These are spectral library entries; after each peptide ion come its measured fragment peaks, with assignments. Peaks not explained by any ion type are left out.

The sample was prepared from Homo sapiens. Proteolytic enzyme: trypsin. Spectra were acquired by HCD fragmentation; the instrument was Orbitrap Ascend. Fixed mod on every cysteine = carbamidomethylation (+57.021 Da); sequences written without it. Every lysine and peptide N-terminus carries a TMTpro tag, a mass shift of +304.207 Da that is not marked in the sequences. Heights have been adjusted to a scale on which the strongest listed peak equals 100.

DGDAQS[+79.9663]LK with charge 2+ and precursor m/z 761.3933
305.214(2) (cleaved tag)
420.241(6) (b1)
451.320(7) (y1)
564.404(6) (y2)
592.290(10) (b3)
633.426(4) (y3-H3PO4)
663.327(3) (b4)
712.405(100) (prec-H3PO4 2+)
731.403(1) (y3)
752.387(2) (prec-H2O 2+)
791.386(4) (b5)
832.521(7) (y5-H3PO4)
860.406(7) (b6-H3PO4)
930.499(1) (y5)
973.490(6) (b7-H3PO4)
1004.569(6) (y7-H3PO4)
1102.551(2) (y7)
Chance of being right: 99%

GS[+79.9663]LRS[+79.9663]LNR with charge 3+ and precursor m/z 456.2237
158.092(8) (y1-NH3)
175.119(46) (y1)
272.135(9) (y2-NH3)
289.162(12) (y2)
314.188(4) (y5-H3PO4 2+)
350.725(13) (b4-H3PO4 2+)
362.236(8) (b1)
370.730(22) (y6-H3PO4 2+)
402.246(18) (y3)
419.718(10) (y6 2+)
423.565(100) (prec-H3PO4 3+)
431.257(26) (b2-H3PO4)
434.224(7) (b5-H3PO4 2+)
471.268(31) (y4-H3PO4)
544.343(10) (b3-H3PO4)
547.788(7) (b7-H3PO4 2+)
Chance of being right: 99%

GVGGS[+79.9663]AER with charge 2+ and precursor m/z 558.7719
158.092(2) (y1-NH3)
175.119(8) (y1)
375.198(2) (y3)
461.304(2) (b2)
509.783(100) (prec-H3PO4 2+)
575.346(1) (b4)
644.370(2) (b5-H3PO4)
715.404(2) (b6-H3PO4)
844.447(3) (b7-H3PO4)
Chance of being right: 99%

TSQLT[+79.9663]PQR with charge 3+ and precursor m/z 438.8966
158.092(7) (y1-NH3)
175.119(45) (y1)
198.124(4) (internal PQ-CO)
200.618(24) (y3 2+)
226.118(11) (internal PQ)
242.137(8) (y4-H3PO4 2+)
286.150(7) (y2-NH3)
298.679(4) (y5-H3PO4 2+)
303.177(17) (y2)
305.214(10) (cleaved tag)
378.267(5) (a1)
382.219(5) (y3-H2O)
383.203(9) (y3-NH3)
400.230(100) (y3)
406.237(8) (prec-H3PO4 3+)
406.261(49) (b1)
465.299(5) (a2)
475.283(32) (b2-H2O)
483.267(71) (y4-H3PO4)
493.293(41) (b2)
593.357(13) (a3)
596.351(62) (y5-H3PO4)
603.341(12) (b3-H2O)
621.352(63) (b3)
717.405(4) (b4-NH3)
734.436(5) (b4)
811.440(6) (y7-H3PO4)
817.473(4) (b5-H3PO4)
Chance of being right: 99%